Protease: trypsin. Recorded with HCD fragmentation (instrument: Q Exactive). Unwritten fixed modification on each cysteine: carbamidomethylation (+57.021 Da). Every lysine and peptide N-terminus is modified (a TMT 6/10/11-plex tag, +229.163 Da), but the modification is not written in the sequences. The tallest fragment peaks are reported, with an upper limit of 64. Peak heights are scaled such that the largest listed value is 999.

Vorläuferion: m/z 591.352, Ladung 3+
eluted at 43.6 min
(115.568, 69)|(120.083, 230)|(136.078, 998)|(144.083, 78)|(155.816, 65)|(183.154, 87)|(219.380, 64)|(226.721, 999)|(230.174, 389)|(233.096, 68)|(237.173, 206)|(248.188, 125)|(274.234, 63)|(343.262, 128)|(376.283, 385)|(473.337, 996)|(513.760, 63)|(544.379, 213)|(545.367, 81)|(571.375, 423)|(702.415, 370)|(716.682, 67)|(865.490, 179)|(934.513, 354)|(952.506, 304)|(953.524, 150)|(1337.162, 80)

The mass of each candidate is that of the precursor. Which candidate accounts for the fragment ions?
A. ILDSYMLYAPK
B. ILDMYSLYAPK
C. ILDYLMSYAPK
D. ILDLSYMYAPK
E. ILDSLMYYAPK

ILDMYSLYAPK, candidate B.

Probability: 0.99
Annotation:
| m/z | ion |
|---|---|
| 136.08 | Imm-Y |
| 230.17 | cleaved tag |
| 237.17 | y2^2+ |
| 343.26 | b1 |
| 376.28 | y1 |
| 473.34 | y2 |
| 544.38 | y3 |
| 571.38 | b3 |
| 702.42 | b4 |
| 865.49 | b5 |
| 934.51 | b6-H2O |
| 952.51 | b6 |
| 953.52 | b6 iso1 |